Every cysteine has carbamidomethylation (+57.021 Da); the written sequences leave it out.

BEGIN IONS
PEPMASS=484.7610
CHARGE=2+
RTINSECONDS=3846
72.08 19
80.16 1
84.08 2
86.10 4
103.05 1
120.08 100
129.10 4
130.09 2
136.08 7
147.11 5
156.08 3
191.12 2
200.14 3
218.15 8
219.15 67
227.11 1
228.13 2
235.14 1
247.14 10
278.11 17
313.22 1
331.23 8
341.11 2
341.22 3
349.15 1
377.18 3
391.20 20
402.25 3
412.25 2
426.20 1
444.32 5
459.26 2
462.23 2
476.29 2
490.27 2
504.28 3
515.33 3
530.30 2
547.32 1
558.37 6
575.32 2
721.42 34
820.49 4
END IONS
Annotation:
402.25 y4
515.33 y5
341.11 b3
86.10 imm L/I
Candidate peptides:
* (pyro)-QDNILGGIR (90%)
Mods: cyclisation to pyroglutamate on the N-terminus; Calculated monoisotopic mass: 967.5087 Da; Matched intensity: 3%; Cleavages seen: 3 of 8; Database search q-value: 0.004; Measured neutral mass: 967.507 Da; Residues whose order the peaks leave open: Q1-N3, G6-R9
Likely interfering peptide: FVYNLLAK (2+), giving y1 147.11, y2 218.15, b2 247.14, y3 331.23, y4 444.32, y5 558.37, y6 721.42, y7 820.49

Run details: The sample was taken from Segatella baroniae B14. Enzyme: trypsin. Fragmentation: HCD; instrument: Q Exactive HF.